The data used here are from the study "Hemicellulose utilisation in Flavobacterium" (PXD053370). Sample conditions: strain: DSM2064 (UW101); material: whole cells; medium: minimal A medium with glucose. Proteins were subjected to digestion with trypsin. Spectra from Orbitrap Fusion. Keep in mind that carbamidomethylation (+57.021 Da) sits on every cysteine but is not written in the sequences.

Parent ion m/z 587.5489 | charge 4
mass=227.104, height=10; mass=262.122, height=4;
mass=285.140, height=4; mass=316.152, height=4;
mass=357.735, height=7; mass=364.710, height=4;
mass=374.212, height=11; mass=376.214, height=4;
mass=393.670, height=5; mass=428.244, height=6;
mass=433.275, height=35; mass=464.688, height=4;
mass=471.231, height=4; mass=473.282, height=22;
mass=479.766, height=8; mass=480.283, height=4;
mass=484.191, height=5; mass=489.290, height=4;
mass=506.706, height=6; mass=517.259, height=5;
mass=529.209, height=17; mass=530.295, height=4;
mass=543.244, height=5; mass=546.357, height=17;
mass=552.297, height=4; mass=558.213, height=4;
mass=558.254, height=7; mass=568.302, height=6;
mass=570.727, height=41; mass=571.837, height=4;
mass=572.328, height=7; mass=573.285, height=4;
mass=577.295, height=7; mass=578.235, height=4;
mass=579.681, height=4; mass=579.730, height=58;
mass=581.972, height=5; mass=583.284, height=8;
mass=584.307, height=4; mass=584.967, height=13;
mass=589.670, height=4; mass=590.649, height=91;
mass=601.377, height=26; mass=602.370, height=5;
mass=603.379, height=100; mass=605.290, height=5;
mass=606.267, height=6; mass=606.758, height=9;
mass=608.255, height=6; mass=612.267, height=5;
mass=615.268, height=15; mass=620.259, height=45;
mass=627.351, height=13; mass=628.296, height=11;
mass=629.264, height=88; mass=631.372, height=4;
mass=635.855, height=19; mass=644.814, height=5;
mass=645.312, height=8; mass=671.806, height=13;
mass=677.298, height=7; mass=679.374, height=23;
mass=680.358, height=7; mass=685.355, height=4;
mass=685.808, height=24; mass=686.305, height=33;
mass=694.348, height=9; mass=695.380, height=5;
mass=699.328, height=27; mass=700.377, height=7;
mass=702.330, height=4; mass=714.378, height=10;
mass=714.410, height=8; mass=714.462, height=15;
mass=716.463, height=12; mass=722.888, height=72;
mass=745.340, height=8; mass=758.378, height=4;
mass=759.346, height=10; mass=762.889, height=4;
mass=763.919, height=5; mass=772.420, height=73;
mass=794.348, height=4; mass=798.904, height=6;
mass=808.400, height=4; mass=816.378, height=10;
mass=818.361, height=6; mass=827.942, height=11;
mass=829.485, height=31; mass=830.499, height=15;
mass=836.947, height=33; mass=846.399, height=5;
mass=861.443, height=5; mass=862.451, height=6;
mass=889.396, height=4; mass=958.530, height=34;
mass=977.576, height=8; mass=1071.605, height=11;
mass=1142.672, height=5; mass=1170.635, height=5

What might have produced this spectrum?
FHDNYHNETVIFNIGITGKK (confidence 0.99)

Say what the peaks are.
433.275 is y_4, 546.357 is y_5, 603.379 is y_6, 716.463 is y_7, 830.499 is y_8, 977.576 is y_9, 489.290 is y_9^2, 464.688 is b_7^2, 529.209 is b_8^2, 579.730 is b_9^2, 629.264 is b_10^2, 685.808 is b_11^2, 759.346 is b_12^2, 480.283 is y_9-18^2, 570.727 is b_9-18^2, 620.259 is b_10-18^2, 677.298 is b_11-17^2, 583.284 is precursor-17^4, 686.305 is b_11^2 13C

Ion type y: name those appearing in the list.
y4, y5, y6, y7, y8 and y9.

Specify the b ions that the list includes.
b7, b8, b9, b10, b11 and b12.

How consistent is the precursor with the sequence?
Using the theoretical m/z of 587.5512, one obtains an error of -3.9 ppm.